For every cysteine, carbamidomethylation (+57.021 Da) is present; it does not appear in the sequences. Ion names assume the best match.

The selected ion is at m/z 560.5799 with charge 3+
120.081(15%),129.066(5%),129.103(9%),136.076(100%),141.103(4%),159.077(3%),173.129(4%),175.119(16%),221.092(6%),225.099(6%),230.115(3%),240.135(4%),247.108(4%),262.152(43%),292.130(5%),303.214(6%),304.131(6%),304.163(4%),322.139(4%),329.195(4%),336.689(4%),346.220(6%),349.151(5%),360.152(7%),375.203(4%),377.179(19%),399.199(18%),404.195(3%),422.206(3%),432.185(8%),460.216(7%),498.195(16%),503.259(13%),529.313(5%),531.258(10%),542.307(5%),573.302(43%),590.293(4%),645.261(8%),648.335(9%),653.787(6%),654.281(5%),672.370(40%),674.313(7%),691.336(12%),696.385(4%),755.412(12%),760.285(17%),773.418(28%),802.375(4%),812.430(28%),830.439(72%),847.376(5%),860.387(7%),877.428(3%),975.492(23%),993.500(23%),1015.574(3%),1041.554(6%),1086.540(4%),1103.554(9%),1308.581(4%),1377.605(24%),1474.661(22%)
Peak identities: 175.119 is y1+, 346.220 is y2+, 590.293 is y4+, 691.336 is y5+, 225.099 is b2+, 498.195 is b5+, 645.261 is b6+, 760.285 is b7+, 329.195 is y2-NH3+, 674.313 is y5-NH3+, 802.375 is y6-NH3+, 120.081 is imm(F)
Best match: HSASDFDTQTEDK[+43.0058]R, probability 0.40
Precursor neutral mass: 1678.718 Da

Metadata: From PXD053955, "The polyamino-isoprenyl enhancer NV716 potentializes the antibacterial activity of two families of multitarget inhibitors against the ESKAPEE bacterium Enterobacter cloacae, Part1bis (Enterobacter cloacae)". Organism(s): Enterobacter cloacae. Sample conditions: strain: ATCC 23355; material: cell lysate; extract: streptavidin enrichment of click-labelled proteins. Enzyme: trypsin. Instrument = Q Exactive Plus. Fragments with a clear isotope pattern were recalculated as singly charged ions.